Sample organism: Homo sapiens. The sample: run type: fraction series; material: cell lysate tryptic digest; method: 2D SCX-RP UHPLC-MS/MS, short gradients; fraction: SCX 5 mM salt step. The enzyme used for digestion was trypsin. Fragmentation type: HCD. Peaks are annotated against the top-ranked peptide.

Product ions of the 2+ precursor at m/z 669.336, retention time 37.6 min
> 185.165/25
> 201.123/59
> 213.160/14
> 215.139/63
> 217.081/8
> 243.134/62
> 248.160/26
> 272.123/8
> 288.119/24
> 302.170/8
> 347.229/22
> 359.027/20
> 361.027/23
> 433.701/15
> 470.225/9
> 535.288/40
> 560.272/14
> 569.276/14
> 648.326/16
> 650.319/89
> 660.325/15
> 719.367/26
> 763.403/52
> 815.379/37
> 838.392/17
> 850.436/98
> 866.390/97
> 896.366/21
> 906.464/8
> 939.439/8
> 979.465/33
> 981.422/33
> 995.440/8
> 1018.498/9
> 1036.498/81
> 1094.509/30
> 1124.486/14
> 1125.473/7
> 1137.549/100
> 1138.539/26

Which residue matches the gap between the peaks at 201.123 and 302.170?
That is a gap of 101.047, so it matches threonine (T) (residue mass 101.048).

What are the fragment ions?
248.16 [y2]; 347.23 [y3]; 535.29 [y5]; 650.32 [y6]; 763.40 [y7]; 850.44 [y8]; 1036.50 [y10]; 1137.55 [y11]; 569.28 [y11^2+]; 201.12 [b2]; 302.17 [b3]; 560.27 [y11-H2O^2+]; 470.23 [b5-H2O]; 660.33 [p-H2O^2+]; 215.14 [internal LT]; 217.08 [internal ES]; 288.12 [internal TGE]

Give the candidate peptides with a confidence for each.
SLTGESLN[+0.9840]GMVTK
Match confidence: 0.99
Next best: none